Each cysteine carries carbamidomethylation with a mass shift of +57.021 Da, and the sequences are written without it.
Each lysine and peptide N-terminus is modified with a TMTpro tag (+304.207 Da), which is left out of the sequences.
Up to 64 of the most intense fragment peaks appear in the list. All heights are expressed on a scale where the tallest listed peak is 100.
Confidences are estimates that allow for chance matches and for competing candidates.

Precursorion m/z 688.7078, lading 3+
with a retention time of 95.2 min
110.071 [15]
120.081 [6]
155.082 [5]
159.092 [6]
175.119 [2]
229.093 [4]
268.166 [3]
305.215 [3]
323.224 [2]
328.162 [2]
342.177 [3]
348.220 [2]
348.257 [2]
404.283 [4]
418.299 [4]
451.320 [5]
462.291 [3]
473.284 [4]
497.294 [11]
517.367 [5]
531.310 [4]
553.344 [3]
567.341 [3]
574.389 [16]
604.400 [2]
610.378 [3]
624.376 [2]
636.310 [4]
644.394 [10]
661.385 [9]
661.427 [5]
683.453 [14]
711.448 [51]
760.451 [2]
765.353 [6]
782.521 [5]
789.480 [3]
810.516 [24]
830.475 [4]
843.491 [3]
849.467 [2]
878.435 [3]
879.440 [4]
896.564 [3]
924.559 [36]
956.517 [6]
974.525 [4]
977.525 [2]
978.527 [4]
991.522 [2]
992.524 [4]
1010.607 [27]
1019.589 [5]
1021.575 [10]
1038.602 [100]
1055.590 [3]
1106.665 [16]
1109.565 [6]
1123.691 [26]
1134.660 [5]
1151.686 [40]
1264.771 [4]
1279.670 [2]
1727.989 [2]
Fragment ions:
y1 +R 175.119
y5 636.310
y6 +E 765.353
y7 +L 878.435
y8 +L 991.522
b2 +PE 531.310
b3 +L 644.394
b4 +W 830.475
b6 +GS 974.525
b6-H2O 956.517
b7-H2O 1055.590
Imm-W 159.092
tag ion 305.215
Possible peptides:
1. PELWGSVLLESNPYR, very likely, 90%
Mods: only the fixed ones
Chemical formula: C89[13C]7H147N21[15N]2O27
Error: +0.2 ppm
Intensity explained: 10%
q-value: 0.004
Organism: Rattus norvegicus
Peptide ends: one end was not made by the enzyme

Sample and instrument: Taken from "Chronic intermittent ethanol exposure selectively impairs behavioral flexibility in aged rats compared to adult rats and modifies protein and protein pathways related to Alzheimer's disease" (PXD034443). Sample source (organism): Rattus norvegicus. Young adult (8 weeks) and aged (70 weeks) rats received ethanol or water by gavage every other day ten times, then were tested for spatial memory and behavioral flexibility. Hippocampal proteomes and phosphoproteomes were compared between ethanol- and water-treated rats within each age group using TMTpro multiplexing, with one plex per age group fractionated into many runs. Proteolysis was carried out with trypsin. Spectrometer: Q Exactive HF.